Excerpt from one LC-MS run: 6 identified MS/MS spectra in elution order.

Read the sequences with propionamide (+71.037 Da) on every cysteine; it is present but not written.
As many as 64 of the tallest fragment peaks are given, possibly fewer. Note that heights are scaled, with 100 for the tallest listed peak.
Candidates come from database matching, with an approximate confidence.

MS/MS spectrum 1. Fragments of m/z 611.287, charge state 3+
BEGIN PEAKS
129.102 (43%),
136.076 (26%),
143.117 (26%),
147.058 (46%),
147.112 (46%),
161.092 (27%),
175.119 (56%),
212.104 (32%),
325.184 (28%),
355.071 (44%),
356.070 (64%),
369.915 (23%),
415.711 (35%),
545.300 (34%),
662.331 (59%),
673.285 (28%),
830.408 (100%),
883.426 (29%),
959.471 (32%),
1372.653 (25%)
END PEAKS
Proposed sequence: AACLENAQEPAGAWSNK via the M+1 peak
Certainty: 90%
Backbone bonds with an ion: 5 of 16; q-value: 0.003; Species: Bos taurus; Residues the ladder does not order: A1-N6, A7-Q8, P10-A11, G12-N16
Peaks accounted for:
BEGIN PEAKS
129.102 (43%) "y_1-18",
136.076 (26%) "unassigned",
143.117 (26%) "unassigned",
147.058 (46%) "unassigned",
147.112 (46%) "y_1",
161.092 (27%) "unassigned",
175.119 (56%) "unassigned",
212.104 (32%) "unassigned",
325.184 (28%) "unassigned",
355.071 (44%) "unassigned",
356.070 (64%) "unassigned",
369.915 (23%) "unassigned",
415.711 (35%) "y_8^2+",
545.300 (34%) "unassigned",
662.331 (59%) "y_6",
673.285 (28%) "b_6",
830.408 (100%) "y_8",
883.426 (29%) "unassigned",
959.471 (32%) "y_9",
1372.653 (25%) "unassigned"
END PEAKS

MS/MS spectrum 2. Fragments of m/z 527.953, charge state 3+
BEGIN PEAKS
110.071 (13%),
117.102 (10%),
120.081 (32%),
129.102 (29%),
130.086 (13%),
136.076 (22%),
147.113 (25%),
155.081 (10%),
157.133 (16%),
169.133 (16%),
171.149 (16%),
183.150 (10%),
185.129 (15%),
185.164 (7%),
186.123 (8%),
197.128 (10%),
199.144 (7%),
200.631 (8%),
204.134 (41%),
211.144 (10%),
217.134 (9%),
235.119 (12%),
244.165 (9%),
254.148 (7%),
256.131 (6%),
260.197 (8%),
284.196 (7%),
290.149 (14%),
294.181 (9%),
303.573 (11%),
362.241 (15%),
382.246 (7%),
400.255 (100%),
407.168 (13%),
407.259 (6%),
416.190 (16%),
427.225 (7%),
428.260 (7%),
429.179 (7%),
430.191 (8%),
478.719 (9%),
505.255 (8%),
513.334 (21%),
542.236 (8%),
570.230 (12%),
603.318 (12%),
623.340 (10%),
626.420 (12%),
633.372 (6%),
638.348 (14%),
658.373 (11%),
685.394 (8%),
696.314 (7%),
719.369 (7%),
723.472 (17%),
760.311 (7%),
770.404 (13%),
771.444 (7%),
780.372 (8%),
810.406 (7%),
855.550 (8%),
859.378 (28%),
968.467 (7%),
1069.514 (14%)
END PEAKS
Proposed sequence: VW(+3.99)PHGDYPLIPVGK
Certainty: 85%
Close rivals: anything else - 15%
Backbone bonds with an ion: 8 of 13; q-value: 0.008; Species: Bos taurus; Residues the ladder does not order: V1-W2, P3-D6, P11-V12
Peaks accounted for:
BEGIN PEAKS
110.071 (13%) "immonium H",
117.102 (10%) "unassigned",
120.081 (32%) "unassigned",
129.102 (29%) "y_1-18",
130.086 (13%) "y_1-17",
136.076 (22%) "immonium Y",
147.113 (25%) "y_1",
155.081 (10%) "unassigned",
157.133 (16%) "unassigned",
169.133 (16%) "PV-28 internal",
171.149 (16%) "unassigned",
183.150 (10%) "PL-28 internal",
185.129 (15%) "unassigned",
185.164 (7%) "unassigned",
186.123 (8%) "y_2-18",
197.128 (10%) "PV internal",
199.144 (7%) "unassigned",
200.631 (8%) "y_4^2+",
204.134 (41%) "y_2",
211.144 (10%) "PL internal",
217.134 (9%) "unassigned",
235.119 (12%) "PH internal",
244.165 (9%) "unassigned",
254.148 (7%) "PVG internal",
256.131 (6%) "unassigned",
260.197 (8%) "unassigned",
284.196 (7%) "unassigned",
290.149 (14%) "b_2",
294.181 (9%) "unassigned",
303.573 (11%) "unassigned",
362.241 (15%) "y_7^2+",
382.246 (7%) "y_4-18",
400.255 (100%) "y_4",
407.168 (13%) "PHGD internal",
407.259 (6%) "unassigned",
416.190 (16%) "unassigned",
427.225 (7%) "unassigned",
428.260 (7%) "unassigned",
429.179 (7%) "unassigned",
430.191 (8%) "b_7^2+",
478.719 (9%) "b_8^2+",
505.255 (8%) "unassigned",
513.334 (21%) "y_5",
542.236 (8%) "unassigned",
570.230 (12%) "PHGDY internal",
603.318 (12%) "unassigned",
623.340 (10%) "unassigned",
626.420 (12%) "y_6",
633.372 (6%) "unassigned",
638.348 (14%) "y_12-17^2+",
658.373 (11%) "unassigned",
685.394 (8%) "unassigned",
696.314 (7%) "b_6",
719.369 (7%) "unassigned",
723.472 (17%) "y_7",
760.311 (7%) "unassigned",
770.404 (13%) "unassigned",
771.444 (7%) "unassigned",
780.372 (8%) "unassigned",
810.406 (7%) "unassigned",
855.550 (8%) "unassigned",
859.378 (28%) "b_7",
968.467 (7%) "unassigned",
1069.514 (14%) "b_9"
END PEAKS

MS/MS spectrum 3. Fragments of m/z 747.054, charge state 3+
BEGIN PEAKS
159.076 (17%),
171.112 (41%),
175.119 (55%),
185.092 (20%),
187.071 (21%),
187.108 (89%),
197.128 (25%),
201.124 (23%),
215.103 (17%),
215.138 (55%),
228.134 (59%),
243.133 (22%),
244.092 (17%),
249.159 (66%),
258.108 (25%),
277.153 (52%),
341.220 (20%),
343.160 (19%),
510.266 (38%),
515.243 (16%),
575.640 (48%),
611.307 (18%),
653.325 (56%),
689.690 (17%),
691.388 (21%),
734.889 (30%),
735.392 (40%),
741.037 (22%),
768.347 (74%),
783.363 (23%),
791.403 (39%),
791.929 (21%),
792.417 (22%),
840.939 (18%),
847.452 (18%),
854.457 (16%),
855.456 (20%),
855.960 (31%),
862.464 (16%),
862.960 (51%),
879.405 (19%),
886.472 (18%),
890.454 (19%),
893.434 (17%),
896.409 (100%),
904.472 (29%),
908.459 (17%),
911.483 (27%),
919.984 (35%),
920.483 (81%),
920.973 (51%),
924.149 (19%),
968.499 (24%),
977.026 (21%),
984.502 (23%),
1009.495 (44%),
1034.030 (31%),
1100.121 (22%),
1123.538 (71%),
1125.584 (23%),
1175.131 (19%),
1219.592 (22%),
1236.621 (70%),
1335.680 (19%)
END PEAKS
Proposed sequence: IYLTADNLVLNLQDE(+14.02)SFTR
Certainty: 90%
Backbone bonds with an ion: 11 of 18; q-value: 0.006; Species: Bos taurus; Residues the ladder does not order: I1-Y2, L3-N7, S16-T18
Peaks accounted for:
BEGIN PEAKS
159.076 (17%) "unassigned",
171.112 (41%) "unassigned",
175.119 (55%) "y_1",
185.092 (20%) "unassigned",
187.071 (21%) "unassigned",
187.108 (89%) "unassigned",
197.128 (25%) "unassigned",
201.124 (23%) "unassigned",
215.103 (17%) "unassigned",
215.138 (55%) "unassigned",
228.134 (59%) "unassigned",
243.133 (22%) "unassigned",
244.092 (17%) "unassigned",
249.159 (66%) "a_2",
258.108 (25%) "unassigned",
277.153 (52%) "b_2",
341.220 (20%) "LNL internal",
343.160 (19%) "DNL internal",
510.266 (38%) "y_4",
515.243 (16%) "unassigned",
575.640 (48%) "unassigned",
611.307 (18%) "unassigned",
653.325 (56%) "y_5",
689.690 (17%) "unassigned",
691.388 (21%) "unassigned",
734.889 (30%) "unassigned",
735.392 (40%) "unassigned",
741.037 (22%) "unassigned",
768.347 (74%) "y_6",
783.363 (23%) "unassigned",
791.403 (39%) "b_7",
791.929 (21%) "unassigned",
792.417 (22%) "unassigned",
840.939 (18%) "unassigned",
847.452 (18%) "unassigned",
854.457 (16%) "unassigned",
855.456 (20%) "unassigned",
855.960 (31%) "unassigned",
862.464 (16%) "unassigned",
862.960 (51%) "unassigned",
879.405 (19%) "unassigned",
886.472 (18%) "b_8-18",
890.454 (19%) "unassigned",
893.434 (17%) "unassigned",
896.409 (100%) "y_7",
904.472 (29%) "b_8",
908.459 (17%) "unassigned",
911.483 (27%) "unassigned",
919.984 (35%) "unassigned",
920.483 (81%) "unassigned",
920.973 (51%) "unassigned",
924.149 (19%) "unassigned",
968.499 (24%) "unassigned",
977.026 (21%) "unassigned",
984.502 (23%) "unassigned",
1009.495 (44%) "y_8",
1034.030 (31%) "unassigned",
1100.121 (22%) "unassigned",
1123.538 (71%) "y_9",
1125.584 (23%) "unassigned",
1175.131 (19%) "unassigned",
1219.592 (22%) "y_10-17",
1236.621 (70%) "y_10",
1335.680 (19%) "y_11"
END PEAKS

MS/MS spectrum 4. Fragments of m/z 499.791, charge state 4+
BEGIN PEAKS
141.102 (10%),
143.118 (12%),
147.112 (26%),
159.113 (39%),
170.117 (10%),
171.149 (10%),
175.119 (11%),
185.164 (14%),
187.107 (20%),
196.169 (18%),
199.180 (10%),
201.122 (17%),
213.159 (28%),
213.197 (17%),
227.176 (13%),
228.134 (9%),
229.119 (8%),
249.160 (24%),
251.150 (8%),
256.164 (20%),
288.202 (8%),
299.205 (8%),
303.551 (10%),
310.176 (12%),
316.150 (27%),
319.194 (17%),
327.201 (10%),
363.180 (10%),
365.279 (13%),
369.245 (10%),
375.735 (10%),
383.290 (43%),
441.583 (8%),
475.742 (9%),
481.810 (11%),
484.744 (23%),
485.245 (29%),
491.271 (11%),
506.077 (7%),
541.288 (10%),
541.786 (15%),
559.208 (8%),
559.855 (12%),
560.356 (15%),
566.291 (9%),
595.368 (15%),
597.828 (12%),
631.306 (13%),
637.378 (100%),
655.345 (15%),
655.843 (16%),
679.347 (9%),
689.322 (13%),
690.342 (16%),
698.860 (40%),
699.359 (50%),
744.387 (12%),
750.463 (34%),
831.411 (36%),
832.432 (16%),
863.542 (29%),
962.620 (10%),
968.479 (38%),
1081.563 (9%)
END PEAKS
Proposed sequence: YLQGTGSVAGVVLLPAGHKK via the M+1 peak
Certainty: 90%
Backbone bonds with an ion: 7 of 19; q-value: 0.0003; Species: Bos taurus; Residues the ladder does not order: Y1-V8, G10-V11, P15-K19
Peaks accounted for:
BEGIN PEAKS
141.102 (10%) "unassigned",
143.118 (12%) "unassigned",
147.112 (26%) "y_1",
159.113 (39%) "unassigned",
170.117 (10%) "unassigned",
171.149 (10%) "unassigned",
175.119 (11%) "unassigned",
185.164 (14%) "unassigned",
187.107 (20%) "unassigned",
196.169 (18%) "unassigned",
199.180 (10%) "unassigned",
201.122 (17%) "unassigned",
213.159 (28%) "unassigned",
213.197 (17%) "unassigned",
227.176 (13%) "unassigned",
228.134 (9%) "VAG internal",
229.119 (8%) "unassigned",
249.160 (24%) "a_2",
251.150 (8%) "unassigned",
256.164 (20%) "GVV internal",
288.202 (8%) "unassigned",
299.205 (8%) "unassigned",
303.551 (10%) "unassigned",
310.176 (12%) "unassigned",
316.150 (27%) "unassigned",
319.194 (17%) "y_6^2+",
327.201 (10%) "VAGV internal",
363.180 (10%) "PAGH internal",
365.279 (13%) "unassigned",
369.245 (10%) "unassigned",
375.735 (10%) "y_7^2+",
383.290 (43%) "unassigned",
441.583 (8%) "unassigned",
475.742 (9%) "unassigned",
481.810 (11%) "y_9^2+",
484.744 (23%) "unassigned",
485.245 (29%) "unassigned",
491.271 (11%) "PAGHK internal",
506.077 (7%) "unassigned",
541.288 (10%) "unassigned",
541.786 (15%) "unassigned",
559.208 (8%) "unassigned",
559.855 (12%) "y_11^2+",
560.356 (15%) "y_11^2+ M+1",
566.291 (9%) "unassigned",
595.368 (15%) "y_12^2+",
597.828 (12%) "unassigned",
631.306 (13%) "unassigned",
637.378 (100%) "y_6",
655.345 (15%) "unassigned",
655.843 (16%) "unassigned",
679.347 (9%) "unassigned",
689.322 (13%) "b_7-18",
690.342 (16%) "unassigned",
698.860 (40%) "unassigned",
699.359 (50%) "unassigned",
744.387 (12%) "unassigned",
750.463 (34%) "y_7",
831.411 (36%) "unassigned",
832.432 (16%) "unassigned",
863.542 (29%) "y_8",
962.620 (10%) "y_9",
968.479 (38%) "unassigned",
1081.563 (9%) "unassigned"
END PEAKS

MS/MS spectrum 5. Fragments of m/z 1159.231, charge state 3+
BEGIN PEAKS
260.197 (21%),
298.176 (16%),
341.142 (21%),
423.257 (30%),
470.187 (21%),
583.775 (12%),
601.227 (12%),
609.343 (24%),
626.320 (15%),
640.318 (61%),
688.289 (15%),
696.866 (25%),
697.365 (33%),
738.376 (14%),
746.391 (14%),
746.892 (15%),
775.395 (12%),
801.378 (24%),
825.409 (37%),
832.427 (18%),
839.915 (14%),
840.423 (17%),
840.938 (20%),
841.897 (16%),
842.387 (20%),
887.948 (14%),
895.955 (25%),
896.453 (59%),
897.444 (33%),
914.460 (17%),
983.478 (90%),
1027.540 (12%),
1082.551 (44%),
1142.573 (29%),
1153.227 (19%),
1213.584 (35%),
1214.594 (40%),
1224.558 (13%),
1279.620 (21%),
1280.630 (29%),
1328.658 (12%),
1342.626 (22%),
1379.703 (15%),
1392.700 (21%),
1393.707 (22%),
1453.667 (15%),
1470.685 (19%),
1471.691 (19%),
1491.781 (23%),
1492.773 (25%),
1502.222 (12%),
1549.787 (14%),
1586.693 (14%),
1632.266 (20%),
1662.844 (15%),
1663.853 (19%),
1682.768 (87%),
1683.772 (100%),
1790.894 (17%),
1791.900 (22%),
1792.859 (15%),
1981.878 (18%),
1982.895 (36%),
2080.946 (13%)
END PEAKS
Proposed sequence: LPSCSLEIIDHIVGNQPDQEMVSASEWYLK via the M+3 peak
Certainty: 98%
Backbone bonds with an ion: 21 of 29; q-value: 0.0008; Species: Bos taurus; Residues the ladder does not order: L1-S3, C4-E7, G14-N15, P17-D18, L29-K30
Peaks accounted for:
BEGIN PEAKS
260.197 (21%) "y_2",
298.176 (16%) "b_3",
341.142 (21%) "QPD internal",
423.257 (30%) "y_3",
470.187 (21%) "PDQE internal",
583.775 (12%) "unassigned",
601.227 (12%) "PDQEM internal",
609.343 (24%) "y_4",
626.320 (15%) "unassigned",
640.318 (61%) "b_11^2+",
688.289 (15%) "PSCSLE internal",
696.866 (25%) "b_12^2+",
697.365 (33%) "b_12^2+ M+1",
738.376 (14%) "y_5",
746.391 (14%) "b_13^2+",
746.892 (15%) "b_13^2+ M+1",
775.395 (12%) "unassigned",
801.378 (24%) "b_7",
825.409 (37%) "y_6",
832.427 (18%) "unassigned",
839.915 (14%) "unassigned",
840.423 (17%) "unassigned",
840.938 (20%) "unassigned",
841.897 (16%) "y_14^2+",
842.387 (20%) "unassigned",
887.948 (14%) "unassigned",
895.955 (25%) "b_16^2+",
896.453 (59%) "y_7",
897.444 (33%) "unassigned",
914.460 (17%) "b_8",
983.478 (90%) "y_8",
1027.540 (12%) "b_9",
1082.551 (44%) "y_9",
1142.573 (29%) "b_10",
1153.227 (19%) "unassigned",
1213.584 (35%) "y_10",
1214.594 (40%) "y_10 M+1",
1224.558 (13%) "unassigned",
1279.620 (21%) "b_11",
1280.630 (29%) "b_11 M+1",
1328.658 (12%) "unassigned",
1342.626 (22%) "y_11",
1379.703 (15%) "unassigned",
1392.700 (21%) "b_12",
1393.707 (22%) "b_12 M+1",
1453.667 (15%) "y_12-17",
1470.685 (19%) "y_12",
1471.691 (19%) "y_12 M+1",
1491.781 (23%) "b_13",
1492.773 (25%) "b_13 M+1",
1502.222 (12%) "unassigned",
1549.787 (14%) "unassigned",
1586.693 (14%) "unassigned",
1632.266 (20%) "unassigned",
1662.844 (15%) "b_15",
1663.853 (19%) "b_15 M+1",
1682.768 (87%) "y_14",
1683.772 (100%) "y_14 M+1",
1790.894 (17%) "b_16",
1791.900 (22%) "b_16 M+1",
1792.859 (15%) "unassigned",
1981.878 (18%) "y_17",
1982.895 (36%) "y_17 M+1",
2080.946 (13%) "y_18"
END PEAKS

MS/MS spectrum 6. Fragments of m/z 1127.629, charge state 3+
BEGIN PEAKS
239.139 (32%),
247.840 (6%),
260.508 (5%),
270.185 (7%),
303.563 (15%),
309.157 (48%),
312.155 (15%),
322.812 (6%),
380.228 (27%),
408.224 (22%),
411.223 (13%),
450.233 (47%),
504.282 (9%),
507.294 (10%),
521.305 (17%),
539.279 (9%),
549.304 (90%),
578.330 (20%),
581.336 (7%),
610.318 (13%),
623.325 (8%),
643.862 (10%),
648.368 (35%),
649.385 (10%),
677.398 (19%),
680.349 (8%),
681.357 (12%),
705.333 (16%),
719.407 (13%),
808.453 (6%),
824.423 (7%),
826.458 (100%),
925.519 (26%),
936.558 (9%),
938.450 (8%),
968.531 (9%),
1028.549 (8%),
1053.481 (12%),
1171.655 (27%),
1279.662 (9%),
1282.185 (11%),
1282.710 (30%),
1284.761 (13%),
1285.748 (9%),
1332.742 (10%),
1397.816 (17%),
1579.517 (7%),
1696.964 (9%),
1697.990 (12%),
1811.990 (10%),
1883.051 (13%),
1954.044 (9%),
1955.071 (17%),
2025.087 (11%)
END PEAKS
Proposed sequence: (+27.99)-LPPNVVAVPDVVQAAADADILIFVVPHQFIGK
Certainty: 90%
Backbone bonds with an ion: 16 of 31; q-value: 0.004; Species: Bos taurus; Residues the ladder does not order: L1-P2, P3-N4, P9-Q13, A18-I20, F23-V24, P26-K32
Peaks accounted for:
BEGIN PEAKS
239.139 (32%) "b_2",
247.840 (6%) "unassigned",
260.508 (5%) "unassigned",
270.185 (7%) "unassigned",
303.563 (15%) "unassigned",
309.157 (48%) "unassigned",
312.155 (15%) "VPD internal",
322.812 (6%) "unassigned",
380.228 (27%) "unassigned",
408.224 (22%) "PPNV internal",
411.223 (13%) "VPDV internal",
450.233 (47%) "b_4",
504.282 (9%) "y_9-17^2+",
507.294 (10%) "unassigned",
521.305 (17%) "a_5",
539.279 (9%) "PDVVQ internal",
549.304 (90%) "b_5",
578.330 (20%) "PPNVVA internal",
581.336 (7%) "unassigned",
610.318 (13%) "PDVVQA internal",
623.325 (8%) "PHQFI internal",
643.862 (10%) "unassigned",
648.368 (35%) "b_6",
649.385 (10%) "unassigned",
677.398 (19%) "unassigned",
680.349 (8%) "PHQFIG internal",
681.357 (12%) "unassigned",
705.333 (16%) "unassigned",
719.407 (13%) "b_7",
808.453 (6%) "unassigned",
824.423 (7%) "unassigned",
826.458 (100%) "y_7",
925.519 (26%) "y_8",
936.558 (9%) "unassigned",
938.450 (8%) "unassigned",
968.531 (9%) "y_18-18^2+",
1028.549 (8%) "unassigned",
1053.481 (12%) "unassigned",
1171.655 (27%) "y_10",
1279.662 (9%) "unassigned",
1282.185 (11%) "y_24^2+",
1282.710 (30%) "unassigned",
1284.761 (13%) "y_11",
1285.748 (9%) "unassigned",
1332.742 (10%) "unassigned",
1397.816 (17%) "y_12",
1579.517 (7%) "unassigned",
1696.964 (9%) "y_15",
1697.990 (12%) "unassigned",
1811.990 (10%) "y_16",
1883.051 (13%) "y_17",
1954.044 (9%) "y_18",
1955.071 (17%) "unassigned",
2025.087 (11%) "y_19"
END PEAKS

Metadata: The sample was taken from Bos taurus. The sample: strain: German Holstein; material: kidney cortex and medulla; medium: total mixed ration, 15% crude protein. Protein cleavage by trypsin. Acquisition instrument: Q Exactive HF.